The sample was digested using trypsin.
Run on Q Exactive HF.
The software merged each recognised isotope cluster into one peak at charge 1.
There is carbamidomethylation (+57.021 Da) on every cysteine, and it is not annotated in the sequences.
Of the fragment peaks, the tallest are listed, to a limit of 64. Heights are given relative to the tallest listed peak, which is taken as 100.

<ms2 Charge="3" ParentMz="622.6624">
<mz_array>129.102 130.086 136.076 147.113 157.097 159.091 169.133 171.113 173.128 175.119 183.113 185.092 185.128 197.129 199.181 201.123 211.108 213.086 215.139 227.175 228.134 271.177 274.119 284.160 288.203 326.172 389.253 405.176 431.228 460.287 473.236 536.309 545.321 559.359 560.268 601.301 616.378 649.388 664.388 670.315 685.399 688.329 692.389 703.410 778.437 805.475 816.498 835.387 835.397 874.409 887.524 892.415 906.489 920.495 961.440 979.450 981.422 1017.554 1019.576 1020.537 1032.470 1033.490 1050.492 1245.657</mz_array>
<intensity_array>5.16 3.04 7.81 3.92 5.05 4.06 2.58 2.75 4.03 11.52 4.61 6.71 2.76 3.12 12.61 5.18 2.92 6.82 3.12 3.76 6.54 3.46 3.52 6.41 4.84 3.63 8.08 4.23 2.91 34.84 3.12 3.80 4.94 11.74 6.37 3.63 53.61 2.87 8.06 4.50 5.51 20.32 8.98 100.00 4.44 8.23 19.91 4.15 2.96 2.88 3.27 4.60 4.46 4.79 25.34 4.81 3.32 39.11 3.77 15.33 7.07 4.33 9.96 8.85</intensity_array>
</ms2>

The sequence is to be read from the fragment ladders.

Precursor m/z 622.6624 at 3+ works out to 1864.965 Da neutral mass.

With water plus a proton (19.018) as the starting point, the y ladder from the C-terminus reads:
y1 175.119: +156.101 = R
y2 288.203: +113.084 = L/I
y3 389.253: +101.050 = T
y4 460.287: +71.034 = A
y5 559.359: +99.072 = V
y6 616.378: +57.019 = G
y7 703.410: +87.032 = S
y8 816.498: +113.088 = L/I
y9 887.524: +71.026 = A
Subtracting the last y ion from MH+: 978.45 = a gap that this step does not resolve

Here is the b series, read from the N-terminus and starting from a proton (1.007):
b2 185.092: +184.085 = a gap, perhaps P + S
b3 284.160: +99.068 = V
b4 431.228: +147.068 = F
b5 560.268: +129.040 = E
b6 688.329: +128.061 = Q
b7 835.397: +147.068 = F
b8 892.415: +57.018 = G
b9 979.450: +87.035 = S
b10 1050.492: +71.042 = A

What the steps support is <184.085>VFEQFGSALSGVATLR; they leave the rest open. Each L may be isoleucine.

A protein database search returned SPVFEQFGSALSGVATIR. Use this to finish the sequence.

The gap of 184.085 is SP, calculated 184.085.
Calculated mass 1864.968 Da; observed 1864.965 Da.

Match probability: 0.99
Fragment assignments:
- y1, 175.119
- y2, 288.203
- y3, 389.253
- y4, 460.287
- y5, 559.359
- y6, 616.378
- y7, 703.410
- y8, 816.498
- y9, 887.524
- b2, 185.092
- b3, 284.160
- b4, 431.228
- b5, 560.268
- b6, 688.329
- b7, 835.397
- b8, 892.415
- b9, 979.450
- b10, 1050.492
- y2-NH3, 271.177
- y7-H2O, 685.399
- b6-H2O, 670.315
- b8-H2O, 874.409
- b9-H2O, 961.440
- b10-H2O, 1032.470
- a2, 157.097
- internal-PV-CO, 169.133
- internal-VA, 171.113
- internal-LS-CO, 173.128
- internal-LS-H2O, 183.113
- internal-AL, 185.128
- internal-PV, 197.129
- internal-LS, 201.123
- internal-TI, 215.139
- internal-GVA, 228.134
- internal-FEQ, 405.176
- internal-PVFE, 473.236
- internal-PVFEQ, 601.301